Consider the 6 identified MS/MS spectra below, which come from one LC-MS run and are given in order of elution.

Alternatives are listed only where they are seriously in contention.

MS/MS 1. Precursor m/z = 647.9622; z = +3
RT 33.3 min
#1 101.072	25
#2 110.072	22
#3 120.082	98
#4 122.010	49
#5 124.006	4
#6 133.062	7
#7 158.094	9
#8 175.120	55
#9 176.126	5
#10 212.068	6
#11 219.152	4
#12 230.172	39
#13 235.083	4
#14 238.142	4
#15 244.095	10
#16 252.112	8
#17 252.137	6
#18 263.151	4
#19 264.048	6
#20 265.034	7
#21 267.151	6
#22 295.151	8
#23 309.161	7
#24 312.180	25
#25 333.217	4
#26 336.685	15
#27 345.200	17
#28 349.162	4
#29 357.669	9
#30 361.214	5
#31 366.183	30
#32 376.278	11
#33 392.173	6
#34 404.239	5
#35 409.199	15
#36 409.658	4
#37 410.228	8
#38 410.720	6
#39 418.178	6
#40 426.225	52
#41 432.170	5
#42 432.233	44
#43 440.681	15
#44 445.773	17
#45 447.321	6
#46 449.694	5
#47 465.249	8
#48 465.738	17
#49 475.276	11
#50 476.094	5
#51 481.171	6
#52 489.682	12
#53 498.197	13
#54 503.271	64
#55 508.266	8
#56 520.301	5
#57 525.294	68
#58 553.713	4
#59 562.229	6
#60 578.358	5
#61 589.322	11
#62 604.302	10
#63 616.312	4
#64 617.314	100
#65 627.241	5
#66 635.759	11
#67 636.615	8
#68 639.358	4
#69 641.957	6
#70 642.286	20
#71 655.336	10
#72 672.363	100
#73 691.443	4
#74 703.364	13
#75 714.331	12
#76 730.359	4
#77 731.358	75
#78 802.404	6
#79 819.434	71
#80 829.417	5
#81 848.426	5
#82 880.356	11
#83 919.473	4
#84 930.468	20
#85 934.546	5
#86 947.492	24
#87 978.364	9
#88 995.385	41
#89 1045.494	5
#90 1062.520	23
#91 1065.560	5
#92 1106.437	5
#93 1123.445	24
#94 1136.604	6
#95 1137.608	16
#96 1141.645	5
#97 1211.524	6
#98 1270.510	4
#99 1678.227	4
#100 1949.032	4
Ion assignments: 617.314: b(4); 672.363: y(5); 120.082: immonium F; 731.358: b(5); 819.434: y(6); 525.294: y(4); 503.271: b(3); 175.120: y(1); 426.225: y(3); 432.233: b(2); 995.385: b(7); 230.172: intact tag; 312.180: y(2); 101.072: immonium Q; 1123.445: b(8); 947.492: y(7); 1062.520: y(8); 110.072: immonium H; 642.286: precursor-NH3 3+; 930.468: y(7)-NH3; 465.738: y(7)-NH3 2+; 345.200: b(1); 336.685: y(5) 2+; 409.199: y(3)-NH3; 703.364: a(5); 714.331: b(5)-NH3; 880.356: b(6); 589.322: a(4); 475.276: a(3); 244.095: int(DQ); 655.336: y(5)-NH3; 978.364: b(7)-NH3; 158.094: y(1)-NH3; 252.112: int(NH); 508.266: y(4)-NH3; 295.151: y(2)-NH3; 265.034: int(C[+45.9877]D); 1211.524: y(9); 802.404: y(6)-NH3; 641.957: precursor-H2O 3+; 264.048: int(NC[+45.9877]); 176.126: y(1) M+1; 404.239: a(2); 1045.494: y(8)-NH3; 1270.510: b(9); 263.151: y(4) 2+
Match: [+229.1629]-DSANNC[+45.9877]DQFFVNHR
Est. probability: 90%
Apparently also in the isolation window: [TMT6plex]-MNELMAK[TMT6plex], charge 2, m/z 647.87; its peaks: 376.278: y(1); 578.358: y(3); 604.302: b(3); 691.443: y(4); 848.426: b(5)

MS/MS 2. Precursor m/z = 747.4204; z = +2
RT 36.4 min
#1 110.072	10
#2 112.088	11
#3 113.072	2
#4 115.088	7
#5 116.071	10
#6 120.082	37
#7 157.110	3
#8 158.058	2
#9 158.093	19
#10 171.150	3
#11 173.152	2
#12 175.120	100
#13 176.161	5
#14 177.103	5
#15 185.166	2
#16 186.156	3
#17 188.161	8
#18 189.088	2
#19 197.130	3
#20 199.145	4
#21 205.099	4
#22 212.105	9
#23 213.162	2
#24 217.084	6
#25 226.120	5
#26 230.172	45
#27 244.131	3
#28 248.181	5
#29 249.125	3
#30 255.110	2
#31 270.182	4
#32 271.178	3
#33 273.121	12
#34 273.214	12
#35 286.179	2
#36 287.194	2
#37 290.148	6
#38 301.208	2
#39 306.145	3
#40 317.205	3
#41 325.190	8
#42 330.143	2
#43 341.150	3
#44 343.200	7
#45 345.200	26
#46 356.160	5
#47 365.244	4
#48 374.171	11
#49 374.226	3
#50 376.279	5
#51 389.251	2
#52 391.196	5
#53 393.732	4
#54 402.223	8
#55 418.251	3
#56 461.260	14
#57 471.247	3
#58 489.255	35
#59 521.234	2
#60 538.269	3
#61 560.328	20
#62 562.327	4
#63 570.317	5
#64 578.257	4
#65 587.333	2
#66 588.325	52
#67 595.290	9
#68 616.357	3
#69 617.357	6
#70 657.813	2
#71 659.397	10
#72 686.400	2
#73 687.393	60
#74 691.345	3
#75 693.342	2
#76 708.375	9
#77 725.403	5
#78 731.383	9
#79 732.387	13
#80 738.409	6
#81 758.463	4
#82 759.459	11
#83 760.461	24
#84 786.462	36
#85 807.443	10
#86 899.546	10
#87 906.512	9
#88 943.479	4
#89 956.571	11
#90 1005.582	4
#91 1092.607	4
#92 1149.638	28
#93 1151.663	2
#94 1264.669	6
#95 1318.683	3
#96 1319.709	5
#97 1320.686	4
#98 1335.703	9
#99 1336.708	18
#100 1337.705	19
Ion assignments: 175.120: y(1); 687.393: b(5); 588.325: b(4); 230.172: intact tag; 120.082: immonium F; 786.462: b(6); 489.255: b(3); 1149.638: y(11); 345.200: b(1); 560.328: a(4); 158.093: y(1)-NH3; 461.260: a(3); 273.121: y(2)-NH3; 112.088: immonium R-NH3; 956.571: b(8); 374.171: y(3)-NH3; 899.546: b(7); 807.443: y(7); 659.397: a(5); 595.290: y(5); 708.375: y(6); 906.512: y(8); 402.223: b(2); 343.200: int(GSVV); 738.409: precursor-H2O 2+; 290.148: y(2); 217.084: int(TD); 226.120: int(GSV-H2O); 391.196: y(3); 1319.709: b(11); 570.317: b(4)-H2O; 177.103: int(GF-CO); 1005.582: y(9); 758.463: a(6); 578.257: y(5)-NH3; 1092.607: y(10); 205.099: int(GF); 270.182: int(VLG); 199.145: int(VV); 157.110: y(1)-H2O; 471.247: b(3)-H2O; 171.150: int(VV-CO); 538.269: y(4); 317.205: a(1); 244.131: int(GSV); 249.125: int(FT); 374.226: a(2); 306.145: int(GFT); 691.345: y(6)-NH3; 213.162: int(VL); 189.088: int(TD-CO); 286.179: int(SVV); 185.166: int(VL-CO)
Match: [TMT6plex]-DGSVVVLGFTDR
Est. probability: 99%
Modifications: a TMT 6/10/11-plex tag on the N-terminus
Molecular formula: C63[13C]4H109N16[15N]O21
Share of listed intensity explained: 72%

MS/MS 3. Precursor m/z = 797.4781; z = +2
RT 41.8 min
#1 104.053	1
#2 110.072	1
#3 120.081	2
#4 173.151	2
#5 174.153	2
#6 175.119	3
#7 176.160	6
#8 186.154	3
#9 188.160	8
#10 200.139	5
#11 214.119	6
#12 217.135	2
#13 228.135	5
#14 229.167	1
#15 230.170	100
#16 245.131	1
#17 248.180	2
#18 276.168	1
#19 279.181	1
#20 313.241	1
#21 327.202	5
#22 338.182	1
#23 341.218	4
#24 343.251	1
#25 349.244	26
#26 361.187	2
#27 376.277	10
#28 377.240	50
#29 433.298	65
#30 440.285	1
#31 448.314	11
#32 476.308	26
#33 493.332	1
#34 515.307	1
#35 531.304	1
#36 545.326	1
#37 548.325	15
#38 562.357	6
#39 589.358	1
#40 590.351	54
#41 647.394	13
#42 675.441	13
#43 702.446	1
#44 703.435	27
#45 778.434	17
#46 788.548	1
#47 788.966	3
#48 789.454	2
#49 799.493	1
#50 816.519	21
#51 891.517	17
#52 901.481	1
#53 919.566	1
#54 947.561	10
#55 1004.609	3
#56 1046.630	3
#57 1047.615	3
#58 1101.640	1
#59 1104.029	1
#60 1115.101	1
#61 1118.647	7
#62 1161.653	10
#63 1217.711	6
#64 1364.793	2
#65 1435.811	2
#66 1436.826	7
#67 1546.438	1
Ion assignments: 230.170: intact tag; 433.298: y(2); 590.351: b(3); 377.240: b(1); 703.435: b(4); 476.308: b(2); 349.244: a(1); 816.519: b(5); 891.517: y(6); 778.434: y(5); 548.325: y(3); 675.441: a(4); 647.394: y(4); 448.314: a(2); 1161.653: b(8); 947.561: b(6); 376.277: y(1); 1118.647: y(8); 1217.711: y(9); 562.357: a(3); 214.119: int(VN); 200.139: int(NI-CO); 228.135: int(NI); 327.202: int(VNI); 341.218: int(NIL); 788.966: precursor-NH3 2+; 1046.630: b(7); 1004.609: y(7); 120.081: immonium F; 217.135: int(LM-CO); 440.285: int(VNIL); 104.053: immonium M; 531.304: y(3)-NH3; 245.131: int(LM); 799.493: b(5)-NH3; 919.566: a(6)
Match: [TMT6plex]-FVNILMVDGK[TMT6plex]
Est. probability: 99%
Modifications: a TMT 6/10/11-plex tag on the N-terminus and a TMT 6/10/11-plex tag on K10
Molecular formula: C68[13C]8H126N14[15N]2O18S
Share of listed intensity explained: 89%

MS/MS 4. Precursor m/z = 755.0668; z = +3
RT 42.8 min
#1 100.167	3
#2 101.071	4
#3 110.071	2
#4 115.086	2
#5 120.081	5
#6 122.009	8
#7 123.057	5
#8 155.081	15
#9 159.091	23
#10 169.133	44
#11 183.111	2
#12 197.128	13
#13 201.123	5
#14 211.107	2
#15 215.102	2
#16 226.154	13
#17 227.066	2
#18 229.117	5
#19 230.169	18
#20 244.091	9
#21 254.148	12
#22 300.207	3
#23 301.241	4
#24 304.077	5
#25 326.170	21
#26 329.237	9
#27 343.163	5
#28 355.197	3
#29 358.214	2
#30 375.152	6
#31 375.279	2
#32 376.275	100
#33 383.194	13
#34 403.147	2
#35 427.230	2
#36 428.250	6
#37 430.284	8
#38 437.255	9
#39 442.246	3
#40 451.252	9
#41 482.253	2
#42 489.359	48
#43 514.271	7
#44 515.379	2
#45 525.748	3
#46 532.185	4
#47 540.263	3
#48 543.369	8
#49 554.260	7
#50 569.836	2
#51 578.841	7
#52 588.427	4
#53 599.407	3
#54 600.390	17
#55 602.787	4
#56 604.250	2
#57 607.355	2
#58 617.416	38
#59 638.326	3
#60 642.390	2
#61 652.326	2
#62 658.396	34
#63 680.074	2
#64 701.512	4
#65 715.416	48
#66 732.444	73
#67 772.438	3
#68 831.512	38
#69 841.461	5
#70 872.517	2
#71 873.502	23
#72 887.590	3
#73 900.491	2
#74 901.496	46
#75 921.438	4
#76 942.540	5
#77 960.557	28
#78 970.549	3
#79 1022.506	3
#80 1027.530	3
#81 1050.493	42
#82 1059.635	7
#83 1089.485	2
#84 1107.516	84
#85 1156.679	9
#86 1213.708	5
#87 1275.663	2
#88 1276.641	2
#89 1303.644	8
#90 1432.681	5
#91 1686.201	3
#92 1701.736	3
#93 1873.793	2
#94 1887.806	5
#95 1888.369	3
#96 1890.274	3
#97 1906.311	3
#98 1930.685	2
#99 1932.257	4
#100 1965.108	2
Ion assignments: 376.275: y(1); 1107.516: b(8); 732.444: y(4); 715.416: b(5); 489.359: y(2); 901.496: b(6); 169.133: int(PV-CO); 1050.493: b(7); 617.416: y(3); 831.512: y(5); 658.396: b(4); 960.557: y(6); 159.091: immonium W; 873.502: a(6); 326.170: int(PVE); 230.169: intact tag; 600.390: y(3)-NH3; 155.081: int(GP); 197.128: int(PV); 383.194: int(GPVE); 254.148: int(GPV); 244.091: int(DQ); 1156.679: y(8); 329.237: b(1); 543.369: b(3); 430.284: b(2); 1303.644: b(10); 578.841: y(8) 2+; 1213.708: y(9); 942.540: y(6)-H2O; 343.163: int(VDQ); 304.077: int(C[+45.9877]GP); 201.123: int(ID-CO); 1432.681: b(11); 229.117: int(ID); 101.071: immonium Q; 301.241: a(1); 540.263: int(PVEVD); 599.407: y(3)-H2O; 569.836: y(8)-H2O 2+; 515.379: a(3); 607.355: y(9) 2+; 403.147: int(C[+45.9877]GPV); 358.214: y(4)-NH3 2+; 215.102: int(VD)
Match: [+229.1629]-VTIDGWC[+45.9877]GPVEVDQIK[+229.1629]
Est. probability: 90%

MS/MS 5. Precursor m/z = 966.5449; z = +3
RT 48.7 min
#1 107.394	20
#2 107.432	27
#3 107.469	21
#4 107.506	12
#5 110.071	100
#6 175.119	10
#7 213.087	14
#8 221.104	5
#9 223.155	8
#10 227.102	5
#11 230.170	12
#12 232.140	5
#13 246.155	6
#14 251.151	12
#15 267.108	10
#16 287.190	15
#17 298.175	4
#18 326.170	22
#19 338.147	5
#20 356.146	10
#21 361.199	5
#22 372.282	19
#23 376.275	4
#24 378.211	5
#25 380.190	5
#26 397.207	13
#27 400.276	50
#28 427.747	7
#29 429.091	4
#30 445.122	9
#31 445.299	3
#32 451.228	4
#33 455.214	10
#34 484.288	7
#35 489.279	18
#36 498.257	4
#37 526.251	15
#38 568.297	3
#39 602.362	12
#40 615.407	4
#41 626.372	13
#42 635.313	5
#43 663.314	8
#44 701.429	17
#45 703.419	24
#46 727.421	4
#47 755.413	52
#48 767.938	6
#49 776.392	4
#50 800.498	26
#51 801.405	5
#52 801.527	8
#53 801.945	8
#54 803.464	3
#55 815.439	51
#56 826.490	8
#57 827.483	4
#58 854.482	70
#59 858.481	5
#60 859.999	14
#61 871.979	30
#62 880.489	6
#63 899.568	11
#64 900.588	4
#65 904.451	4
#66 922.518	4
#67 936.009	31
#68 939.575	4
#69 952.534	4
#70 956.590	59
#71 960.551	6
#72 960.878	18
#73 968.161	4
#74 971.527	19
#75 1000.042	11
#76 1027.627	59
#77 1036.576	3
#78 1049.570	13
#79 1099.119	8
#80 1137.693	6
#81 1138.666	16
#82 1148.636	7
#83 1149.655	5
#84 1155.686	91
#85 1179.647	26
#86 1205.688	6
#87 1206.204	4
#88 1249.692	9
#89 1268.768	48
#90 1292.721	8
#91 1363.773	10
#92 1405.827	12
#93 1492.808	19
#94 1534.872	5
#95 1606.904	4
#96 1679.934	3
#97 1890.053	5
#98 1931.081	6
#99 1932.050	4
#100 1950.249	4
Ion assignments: 110.071: immonium H; 1155.686: y(12); 854.482: b(6); 1027.627: y(11); 956.590: y(10); 755.413: b(5); 815.439: b(13) 2+; 400.276: b(2); 1268.768: y(13); 936.009: b(15) 2+; 871.979: b(14) 2+; 800.498: y(8); 1179.647: b(9); 703.419: y(14) 2+; 326.170: int(IPD); 1492.808: b(12); 971.527: b(16) 2+; 372.282: a(2); 489.279: y(5); 960.878: precursor-NH3 3+; 701.429: y(7); 1138.666: y(12)-NH3; 526.251: int(PDLAE); 287.190: b(1); 859.999: y(17) 2+; 213.087: int(PD); 626.372: b(4); 397.207: int(PDLA); 1049.570: b(18) 2+; 602.362: y(6); 230.170: intact tag; 1405.827: y(14); 251.151: int(HL); 899.568: y(9); 1000.042: b(17) 2+; 175.119: y(1); 1363.773: b(11); 455.214: int(PEEV); 356.146: int(PEE); 267.108: int(EH); 1249.692: y(24) 2+; 826.490: a(6); 663.314: int(PDLAEH); 1292.721: b(10); 223.155: int(HL-CO); 1148.636: b(20) 2+; 767.938: y(15) 2+; 1931.081: y(19); 960.551: precursor-H2O 3+; 232.140: y(2); 338.147: int(AEH); 227.102: int(PE); 1534.872: y(15); 380.190: int(EHL); 727.421: a(5); 451.228: int(LAEH); 568.297: int(PEEVI); 803.464: y(16) 2+
Match: [TMT6plex]-GLPEEVIPDLAEHLQAGVVVLGSLGR
Est. probability: 90%
Modifications: a TMT 6/10/11-plex tag on the N-terminus
Molecular formula: C127[13C]4H218N33[15N]O39
Share of listed intensity explained: 81%

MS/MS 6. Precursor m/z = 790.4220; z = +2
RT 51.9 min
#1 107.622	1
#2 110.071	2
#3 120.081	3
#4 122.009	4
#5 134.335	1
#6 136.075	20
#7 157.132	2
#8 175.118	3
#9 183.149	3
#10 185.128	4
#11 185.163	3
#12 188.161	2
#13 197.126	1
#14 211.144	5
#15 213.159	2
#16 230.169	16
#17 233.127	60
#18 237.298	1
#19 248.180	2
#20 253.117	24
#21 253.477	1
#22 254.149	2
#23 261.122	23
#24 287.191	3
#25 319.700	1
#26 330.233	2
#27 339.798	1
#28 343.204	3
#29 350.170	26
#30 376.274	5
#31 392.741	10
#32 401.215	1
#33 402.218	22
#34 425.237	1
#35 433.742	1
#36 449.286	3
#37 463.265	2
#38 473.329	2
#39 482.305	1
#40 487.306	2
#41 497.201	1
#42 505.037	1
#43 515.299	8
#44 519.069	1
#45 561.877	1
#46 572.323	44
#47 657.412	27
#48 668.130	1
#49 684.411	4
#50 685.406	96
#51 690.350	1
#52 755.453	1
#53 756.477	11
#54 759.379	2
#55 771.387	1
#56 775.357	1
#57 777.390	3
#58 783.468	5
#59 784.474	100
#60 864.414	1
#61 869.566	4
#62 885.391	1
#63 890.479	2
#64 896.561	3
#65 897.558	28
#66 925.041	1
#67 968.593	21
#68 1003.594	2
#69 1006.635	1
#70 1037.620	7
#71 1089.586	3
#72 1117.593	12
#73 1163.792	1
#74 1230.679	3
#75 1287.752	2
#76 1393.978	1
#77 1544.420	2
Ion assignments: 784.474: b(6); 685.406: b(5); 233.127: int(PY-CO); 572.323: b(4); 897.558: b(7); 657.412: a(5); 350.170: y(3); 253.117: y(2); 261.122: int(PY); 402.218: b(2); 968.593: b(8); 136.075: immonium Y; 230.169: intact tag; 1117.593: b(9); 756.477: a(6); 515.299: b(3); 211.144: int(LP); 869.566: a(7); 185.128: int(IA); 183.149: int(LP-CO); 287.191: b(1); 1230.679: b(10); 185.163: int(LV-CO); 157.132: int(IA-CO); 487.306: a(3); 213.159: int(LV)
Match: [+229.1629]-GDLGLVIAC[+45.9877]LPYA
Est. probability: 90%

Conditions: Digestion protease: trypsin. Frag. method: HCD.